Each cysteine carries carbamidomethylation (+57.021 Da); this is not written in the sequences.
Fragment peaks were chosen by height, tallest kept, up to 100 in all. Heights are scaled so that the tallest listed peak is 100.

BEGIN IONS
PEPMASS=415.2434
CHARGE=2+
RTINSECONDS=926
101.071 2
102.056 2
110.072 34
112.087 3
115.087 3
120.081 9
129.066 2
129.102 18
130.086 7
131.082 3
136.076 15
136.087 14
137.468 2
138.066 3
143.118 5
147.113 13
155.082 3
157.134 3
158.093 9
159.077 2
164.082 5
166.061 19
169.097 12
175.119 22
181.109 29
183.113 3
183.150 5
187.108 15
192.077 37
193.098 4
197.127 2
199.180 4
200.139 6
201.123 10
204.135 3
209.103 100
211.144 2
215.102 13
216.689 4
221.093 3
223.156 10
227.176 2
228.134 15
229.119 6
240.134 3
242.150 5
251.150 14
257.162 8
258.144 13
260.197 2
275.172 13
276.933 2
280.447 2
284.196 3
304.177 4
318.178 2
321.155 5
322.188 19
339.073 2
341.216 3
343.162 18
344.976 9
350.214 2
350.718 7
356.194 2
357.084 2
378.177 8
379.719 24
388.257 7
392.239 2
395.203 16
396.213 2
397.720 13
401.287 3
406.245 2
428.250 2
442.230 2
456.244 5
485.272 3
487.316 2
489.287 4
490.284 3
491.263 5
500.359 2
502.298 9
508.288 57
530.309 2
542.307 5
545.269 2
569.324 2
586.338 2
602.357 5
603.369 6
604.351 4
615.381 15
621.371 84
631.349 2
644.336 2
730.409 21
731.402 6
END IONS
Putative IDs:
* VDINIQK [85%]
Elemental formula: C36H64N10O12; Theoretical neutral mass: 828.4705 Da; Precursor mass error: +2.1 ppm; Explained intensity: 17%; Bonds covered: 6 of 6; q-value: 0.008; Source protein: 40S ribosomal protein S29 (H312_01488, A0A059F267); Residues the ladder does not order: none
Explained peaks:
101.07: immonium Q
129.10: y(1)-H2O
130.09: y(1)-NH3
147.11: y(1)
187.11: a(2)
215.10: b(2)
257.16: y(2)-H2O
258.14: y(2)-NH3
275.17: y(2)
388.26: y(3)
442.23: b(4)
485.27: y(4)-NH3
502.30: y(4)
615.38: y(5)
730.41: y(6)

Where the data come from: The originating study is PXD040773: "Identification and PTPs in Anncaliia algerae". The biological material was derived from Anncaliia algerae. Spores germinated 2 h at 20 °C; polar tubes sonicated and purified by centrifugation; proteins extracted (total SDS/DTT, SDS, or sequential SDS then DTT), trypsin digested; nano-LC C18, Q Exactive HF-X, data-dependent acquisition, Mascot search. The enzyme used for digestion was trypsin. Peptides were fragmented with HCD.